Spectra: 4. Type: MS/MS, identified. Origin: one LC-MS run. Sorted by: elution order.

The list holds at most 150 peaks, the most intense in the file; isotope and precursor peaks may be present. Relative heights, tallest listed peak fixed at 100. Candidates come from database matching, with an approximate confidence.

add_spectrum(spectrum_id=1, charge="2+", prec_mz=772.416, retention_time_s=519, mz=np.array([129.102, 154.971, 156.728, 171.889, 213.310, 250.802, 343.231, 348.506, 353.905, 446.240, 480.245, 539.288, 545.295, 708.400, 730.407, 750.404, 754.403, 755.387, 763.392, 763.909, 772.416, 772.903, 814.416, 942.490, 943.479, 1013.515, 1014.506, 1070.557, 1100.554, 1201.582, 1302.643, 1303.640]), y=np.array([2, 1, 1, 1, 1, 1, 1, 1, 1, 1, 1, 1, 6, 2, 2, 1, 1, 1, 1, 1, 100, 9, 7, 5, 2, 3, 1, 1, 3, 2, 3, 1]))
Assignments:
y7 814.416
y9 942.490
y10 1013.515
y11 1100.554
y12 1201.582
y13 1302.643
b3 343.231
b8 730.407
parent-NH3²⁺ 763.909
parent²⁺ 772.416
y13 iso1 1303.640
Best hit: KLTTSAGAPVSNNQR [90%]
PTMs: none
Protein: catalase (Celly_3031, F0RDA6)
Organism: Cellulophaga lytica
Neutral mass: 1542.817 Da

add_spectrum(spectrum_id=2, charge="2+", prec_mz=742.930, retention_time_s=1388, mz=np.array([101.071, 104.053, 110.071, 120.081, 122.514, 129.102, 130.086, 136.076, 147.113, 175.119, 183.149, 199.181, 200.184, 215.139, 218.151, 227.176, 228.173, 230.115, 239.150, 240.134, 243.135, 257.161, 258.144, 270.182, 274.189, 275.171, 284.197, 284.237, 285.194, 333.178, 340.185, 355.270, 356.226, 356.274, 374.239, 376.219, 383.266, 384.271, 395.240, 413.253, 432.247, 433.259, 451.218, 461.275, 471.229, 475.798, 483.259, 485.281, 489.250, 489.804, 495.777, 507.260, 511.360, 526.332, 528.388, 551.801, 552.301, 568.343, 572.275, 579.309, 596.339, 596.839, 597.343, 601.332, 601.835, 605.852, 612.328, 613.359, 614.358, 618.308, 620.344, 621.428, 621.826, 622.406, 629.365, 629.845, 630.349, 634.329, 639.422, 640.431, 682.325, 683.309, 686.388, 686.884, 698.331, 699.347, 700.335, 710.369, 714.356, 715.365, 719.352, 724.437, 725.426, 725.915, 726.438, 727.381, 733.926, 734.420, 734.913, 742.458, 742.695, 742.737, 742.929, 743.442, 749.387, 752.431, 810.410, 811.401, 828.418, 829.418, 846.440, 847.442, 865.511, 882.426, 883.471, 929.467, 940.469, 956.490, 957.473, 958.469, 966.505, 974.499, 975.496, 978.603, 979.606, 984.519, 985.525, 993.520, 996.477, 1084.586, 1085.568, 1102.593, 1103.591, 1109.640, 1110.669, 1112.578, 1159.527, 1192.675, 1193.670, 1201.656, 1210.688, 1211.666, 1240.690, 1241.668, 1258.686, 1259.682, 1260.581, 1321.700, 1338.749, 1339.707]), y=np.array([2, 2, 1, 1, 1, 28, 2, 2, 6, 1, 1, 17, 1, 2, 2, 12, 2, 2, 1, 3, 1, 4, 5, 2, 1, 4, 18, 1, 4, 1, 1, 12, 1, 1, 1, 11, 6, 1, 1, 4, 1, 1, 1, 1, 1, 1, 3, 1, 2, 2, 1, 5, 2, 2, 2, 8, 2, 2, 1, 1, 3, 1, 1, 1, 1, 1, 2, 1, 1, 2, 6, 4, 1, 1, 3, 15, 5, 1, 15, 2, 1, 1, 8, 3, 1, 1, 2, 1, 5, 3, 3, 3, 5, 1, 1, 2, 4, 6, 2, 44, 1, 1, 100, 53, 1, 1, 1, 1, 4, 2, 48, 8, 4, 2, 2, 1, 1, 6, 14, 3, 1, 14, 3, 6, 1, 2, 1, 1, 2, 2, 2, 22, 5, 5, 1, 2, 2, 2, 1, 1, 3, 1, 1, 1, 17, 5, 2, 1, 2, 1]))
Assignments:
y1 147.113
y2 275.171
y3 376.219
y4 507.260
y5 620.344
y6 749.387
y7 846.440
y8 974.499
y9 1102.593
y9²⁺ 551.801
y10 1201.656
y10²⁺ 601.332
y11 1258.686
y11²⁺ 629.845
y12²⁺ 686.388
b2 227.176
b3 284.197
b4 383.266
b5 511.360
b6 639.422
b8 865.511
b8²⁺ 433.259
b9 978.603
b9²⁺ 489.804
b10 1109.640
b11 1210.688
b11²⁺ 605.852
b12 1338.749
y1-H2O 129.102
y1-NH3 130.086
y2-H2O 257.161
y2-NH3 258.144
y4-H2O 489.250
y8-H2O 956.490
y8-NH3 957.473
y9-H2O 1084.586
y9-NH3 1085.568
y11-NH3 1241.668
b11-H2O 1192.675
a2 199.181
a4 355.270
parent-H2O²⁺ 733.926
parent-NH3²⁺ 734.420
parent²⁺ 742.929
int. TQ 230.115
int. IGV 270.182
int. GVK 285.194
int. PEL 340.185
int. GVKQ 413.253
int. PELM 471.229
int. KQPE 483.259
int. PELMT 572.275
int. PELMTQ 700.335
immonium Q 101.071
immonium M 104.053
a2 iso1 200.184
a4 iso1 356.274
b4 iso1 384.271
y9²⁺ iso1 552.301
y10²⁺ iso1 601.835
y11²⁺ iso1 630.349
b6 iso1 640.431
y12²⁺ iso1 686.884
y7 iso1 847.442
y8-NH3 iso1 958.469
y8 iso1 975.496
b9 iso1 979.606
y9 iso1 1103.591
b11-H2O iso1 1193.670
y11 iso1 1259.682
Best hit: LIGVKQPELMTQK [99%]
PTMs: none
Protein: 2,3-bisphosphoglycerate-independent phosphoglycerate mutase (gpmI, F0RAR1)
Organism: Cellulophaga lytica
Neutral mass: 1483.845 Da
Probably co-isolated: IEKLENKITYNYTADVDAK (3+), giving y2 218.151, b2 243.135, y3 333.178, y4 432.247, b5 613.359, y6 618.308, y8 882.426, y10 1159.527, y11 1260.581

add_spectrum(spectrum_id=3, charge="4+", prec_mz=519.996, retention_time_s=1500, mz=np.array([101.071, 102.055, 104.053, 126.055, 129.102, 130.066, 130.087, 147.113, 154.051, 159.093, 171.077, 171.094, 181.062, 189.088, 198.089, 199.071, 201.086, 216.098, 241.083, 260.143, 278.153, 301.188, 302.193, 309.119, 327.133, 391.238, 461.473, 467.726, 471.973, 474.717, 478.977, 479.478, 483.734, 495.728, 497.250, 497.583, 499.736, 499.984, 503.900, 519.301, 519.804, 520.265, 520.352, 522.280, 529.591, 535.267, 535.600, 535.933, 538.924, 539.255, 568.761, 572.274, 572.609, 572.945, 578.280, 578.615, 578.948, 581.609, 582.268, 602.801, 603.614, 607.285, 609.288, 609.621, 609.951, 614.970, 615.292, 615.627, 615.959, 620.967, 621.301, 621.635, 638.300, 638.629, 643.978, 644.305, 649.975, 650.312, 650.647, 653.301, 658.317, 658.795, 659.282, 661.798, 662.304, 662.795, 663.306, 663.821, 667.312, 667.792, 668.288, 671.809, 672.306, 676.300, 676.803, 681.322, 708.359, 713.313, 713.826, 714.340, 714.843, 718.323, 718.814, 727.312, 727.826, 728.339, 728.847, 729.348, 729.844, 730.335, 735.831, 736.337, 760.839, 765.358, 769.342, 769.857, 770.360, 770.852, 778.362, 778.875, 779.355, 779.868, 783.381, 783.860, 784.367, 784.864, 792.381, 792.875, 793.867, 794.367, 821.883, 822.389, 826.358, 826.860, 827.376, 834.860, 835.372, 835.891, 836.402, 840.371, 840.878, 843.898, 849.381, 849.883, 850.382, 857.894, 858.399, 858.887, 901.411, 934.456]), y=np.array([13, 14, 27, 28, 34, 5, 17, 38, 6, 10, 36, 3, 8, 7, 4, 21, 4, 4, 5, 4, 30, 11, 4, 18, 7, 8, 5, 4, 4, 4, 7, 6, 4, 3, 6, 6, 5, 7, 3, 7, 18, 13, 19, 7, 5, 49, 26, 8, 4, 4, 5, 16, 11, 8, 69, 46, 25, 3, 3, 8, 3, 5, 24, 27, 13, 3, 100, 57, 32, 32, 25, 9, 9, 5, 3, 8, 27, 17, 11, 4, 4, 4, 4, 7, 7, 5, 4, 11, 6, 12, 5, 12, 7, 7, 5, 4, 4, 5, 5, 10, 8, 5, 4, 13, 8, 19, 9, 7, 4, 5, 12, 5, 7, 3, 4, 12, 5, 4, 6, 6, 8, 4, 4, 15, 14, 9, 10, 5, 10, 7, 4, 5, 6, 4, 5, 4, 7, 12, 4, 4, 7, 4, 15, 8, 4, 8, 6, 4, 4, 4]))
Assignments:
y1 147.113
y2 278.153
y3 391.238
y4 522.280
y5 708.359
y7 934.456
y7²⁺ 467.726
y9²⁺ 602.801
y11³⁺ 497.250
y12³⁺ 535.267
y13³⁺ 578.280
y14³⁺ 620.967
y15³⁺ 649.975
y1-H2O 129.102
y1-NH3 130.087
y2-H2O 260.143
y10-H2O²⁺ 658.317
b2-H2O 199.071
b3-H2O 327.133
b11-H2O²⁺ 676.300
b12-H2O²⁺ 769.342
b13-H2O²⁺ 834.860
a1 102.055
a2 189.088
immonium Q 101.071
immonium M 104.053
immonium W 159.093
y11³⁺ iso1 497.583
y12³⁺ iso1 535.600
y12³⁺ iso2 535.933
y13³⁺ iso1 578.615
y13³⁺ iso2 578.948
y14³⁺ iso1 621.301
y14³⁺ iso2 621.635
y15³⁺ iso1 650.312
y15³⁺ iso2 650.647
b11-H2O²⁺ iso1 676.803
Best hit: ESQENRENRPEWMIMK [99%]
PTMs: none
Protein: DNA-directed RNA polymerase subunit beta' (rpoC, F0RA29)
Organism: Cellulophaga lytica
Neutral mass: 2075.955 Da

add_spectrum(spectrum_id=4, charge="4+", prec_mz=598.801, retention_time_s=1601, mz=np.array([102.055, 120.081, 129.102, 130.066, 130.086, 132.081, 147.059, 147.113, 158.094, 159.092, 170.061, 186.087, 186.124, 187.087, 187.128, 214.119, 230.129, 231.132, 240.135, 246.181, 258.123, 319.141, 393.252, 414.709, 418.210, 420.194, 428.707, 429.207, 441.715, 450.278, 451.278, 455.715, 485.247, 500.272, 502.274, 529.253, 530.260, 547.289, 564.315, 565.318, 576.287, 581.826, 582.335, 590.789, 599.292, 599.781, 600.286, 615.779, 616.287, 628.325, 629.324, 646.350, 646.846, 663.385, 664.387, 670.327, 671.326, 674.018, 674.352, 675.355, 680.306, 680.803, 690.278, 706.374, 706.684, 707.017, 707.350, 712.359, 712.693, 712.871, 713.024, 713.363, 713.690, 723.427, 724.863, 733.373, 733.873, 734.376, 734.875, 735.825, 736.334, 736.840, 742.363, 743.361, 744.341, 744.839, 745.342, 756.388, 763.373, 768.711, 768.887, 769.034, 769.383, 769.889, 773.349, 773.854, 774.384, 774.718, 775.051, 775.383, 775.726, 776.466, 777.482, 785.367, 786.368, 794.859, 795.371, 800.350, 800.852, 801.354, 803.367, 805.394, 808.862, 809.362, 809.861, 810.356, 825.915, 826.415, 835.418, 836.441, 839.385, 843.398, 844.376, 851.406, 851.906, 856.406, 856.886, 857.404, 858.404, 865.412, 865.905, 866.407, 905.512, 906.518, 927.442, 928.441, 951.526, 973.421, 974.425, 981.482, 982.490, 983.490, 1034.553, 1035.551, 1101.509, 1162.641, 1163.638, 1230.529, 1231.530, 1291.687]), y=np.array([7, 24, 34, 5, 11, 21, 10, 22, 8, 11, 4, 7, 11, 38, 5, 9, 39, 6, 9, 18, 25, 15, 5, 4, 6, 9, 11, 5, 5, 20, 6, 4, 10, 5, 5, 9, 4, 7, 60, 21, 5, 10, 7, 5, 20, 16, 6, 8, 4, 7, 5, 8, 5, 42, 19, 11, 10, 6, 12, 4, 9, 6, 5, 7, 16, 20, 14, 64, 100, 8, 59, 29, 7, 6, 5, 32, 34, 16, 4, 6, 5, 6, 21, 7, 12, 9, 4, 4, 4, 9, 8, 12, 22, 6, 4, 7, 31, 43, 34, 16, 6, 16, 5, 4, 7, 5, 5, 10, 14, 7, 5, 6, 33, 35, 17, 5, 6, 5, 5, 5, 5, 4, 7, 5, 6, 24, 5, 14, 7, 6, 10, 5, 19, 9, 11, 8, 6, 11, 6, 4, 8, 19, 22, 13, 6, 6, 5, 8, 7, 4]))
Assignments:
y1 147.113
y2 246.181
y3 393.252
y4 450.278
y5 564.315
y6 663.385
y7 776.466
y8 905.512
y9 1034.553
y10 1162.641
y10²⁺ 581.826
y11 1291.687
y11²⁺ 646.350
y12²⁺ 733.373
y13²⁺ 768.887
y14²⁺ 825.915
y17³⁺ 674.018
y18³⁺ 712.359
y19³⁺ 774.384
b2 258.123
b4 529.253
b5 628.325
b6 742.363
b7 856.406
b7²⁺ 428.707
b8 927.442
b10 1230.529
b10²⁺ 615.779
b12²⁺ 744.341
b13²⁺ 808.862
b14²⁺ 865.412
y1-H2O 129.102
y1-NH3 130.086
y5-NH3 547.289
y12-NH3²⁺ 724.863
b7-NH3 839.385
b7-NH3²⁺ 420.194
b8-NH3²⁺ 455.715
b12-NH3²⁺ 735.825
b13-NH3²⁺ 800.350
b14-NH3²⁺ 856.886
a2 230.129
int. NA-CO 158.094
int. NA 186.087
int. VN-CO 186.124
int. VN 214.119
int. NGF 319.141
int. VNGF 418.210
int. DRVN 485.247
int. KEEI 500.272
immonium E 102.055
immonium F 120.081
immonium W 159.092
a2 iso1 231.132
b7²⁺ iso1 429.207
y4 iso1 451.278
b4 iso1 530.260
y5 iso1 565.318
b5 iso1 629.324
y11²⁺ iso1 646.846
y6 iso1 664.387
y17³⁺ iso1 674.352
y18³⁺ iso1 712.693
y18³⁺ iso2 713.024
y18³⁺ iso3 713.363
y12²⁺ iso1 733.873
y12²⁺ iso2 734.376
y12²⁺ iso3 734.875
b6 iso1 743.361
b12²⁺ iso1 744.839
b12²⁺ iso2 745.342
y19³⁺ iso1 774.718
y19³⁺ iso2 775.051
y19³⁺ iso3 775.383
b13-NH3²⁺ iso1 800.852
b13-NH3²⁺ iso2 801.354
b13²⁺ iso1 809.362
b13²⁺ iso2 809.861
b13²⁺ iso3 810.356
y14²⁺ iso1 826.415
b7 iso1 857.404
b7 iso2 858.404
y8 iso1 906.518
b8 iso1 928.441
y9 iso1 1035.551
y10 iso1 1163.638
b10 iso1 1231.530
Best hit: AWDRVNNAC[+71.0371]EKEEIVNGFVK [90%]
Protein: Small ribosomal subunit protein bS1 (Celly_0178, F0RGI8)
Organism: Cellulophaga lytica
Neutral mass: 2391.175 Da

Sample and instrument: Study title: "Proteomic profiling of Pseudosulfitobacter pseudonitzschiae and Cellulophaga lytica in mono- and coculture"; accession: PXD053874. The study's record names Cellulophaga lytica and Pseudosulfitobacter pseudonitzschiae. Cells harvested from RMAR agar plates, lysed in SDS/DTT buffer by sonication, digested using protein aggregation capture on microparticles; nano-LC (nLC1000) Orbitrap Exploris 480 data-dependent MS/MS, label-free quantification with MaxQuant. Sample conditions: material: cells from agar colonies; medium: RMAR agar (1.2% agar). enzyme=trypsin. Fragmentation by HCD; spectra measured on Orbitrap Exploris 480.